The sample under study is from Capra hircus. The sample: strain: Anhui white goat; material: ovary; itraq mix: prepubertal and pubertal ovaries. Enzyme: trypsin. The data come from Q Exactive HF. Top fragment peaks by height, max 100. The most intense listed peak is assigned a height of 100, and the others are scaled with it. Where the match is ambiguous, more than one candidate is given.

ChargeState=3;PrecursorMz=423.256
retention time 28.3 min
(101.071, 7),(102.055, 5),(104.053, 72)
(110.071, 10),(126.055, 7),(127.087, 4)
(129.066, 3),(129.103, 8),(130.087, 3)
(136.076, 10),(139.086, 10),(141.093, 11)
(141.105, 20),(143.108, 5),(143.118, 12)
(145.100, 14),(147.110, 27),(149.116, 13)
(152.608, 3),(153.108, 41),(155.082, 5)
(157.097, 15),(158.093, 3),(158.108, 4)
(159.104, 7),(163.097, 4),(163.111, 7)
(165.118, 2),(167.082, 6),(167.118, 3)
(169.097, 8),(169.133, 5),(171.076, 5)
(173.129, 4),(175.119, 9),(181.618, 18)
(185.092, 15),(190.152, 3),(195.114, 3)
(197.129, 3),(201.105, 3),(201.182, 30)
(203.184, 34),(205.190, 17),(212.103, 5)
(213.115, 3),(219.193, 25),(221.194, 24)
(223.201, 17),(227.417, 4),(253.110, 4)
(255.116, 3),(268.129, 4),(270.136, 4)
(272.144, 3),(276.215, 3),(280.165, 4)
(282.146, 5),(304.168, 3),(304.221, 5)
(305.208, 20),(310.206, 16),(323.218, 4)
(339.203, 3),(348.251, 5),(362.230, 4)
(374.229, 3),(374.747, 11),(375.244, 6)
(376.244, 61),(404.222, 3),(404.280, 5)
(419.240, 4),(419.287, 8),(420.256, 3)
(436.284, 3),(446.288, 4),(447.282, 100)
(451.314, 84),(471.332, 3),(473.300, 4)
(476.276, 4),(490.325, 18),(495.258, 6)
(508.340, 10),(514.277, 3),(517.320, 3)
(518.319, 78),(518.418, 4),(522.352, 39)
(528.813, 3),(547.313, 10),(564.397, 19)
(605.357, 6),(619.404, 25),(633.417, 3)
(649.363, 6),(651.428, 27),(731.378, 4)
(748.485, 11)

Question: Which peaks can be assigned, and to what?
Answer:
- 451.314: y1 +K[+304.2054]
- 522.352: y2 +A
- 619.404: y3 +P
- 310.206: y3 2+
- 376.244: b1 +[+304.2054]-A
- 447.282: b2 +A
- 518.319: b3 +A
- 649.363: b4 +M
- 348.251: a1
- 419.287: a2
- 490.325: a3
- 169.097: internal-PA
- 104.053: M immonium
- 305.208: whole tag

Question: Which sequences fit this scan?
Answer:
#1 [+304.2054]-AAAMPAK[+304.2054] (confidence 95%)

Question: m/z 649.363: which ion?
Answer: m/z 649.363 corresponds to b4, i.e. the first 4 residues (AAAM), charge 1+.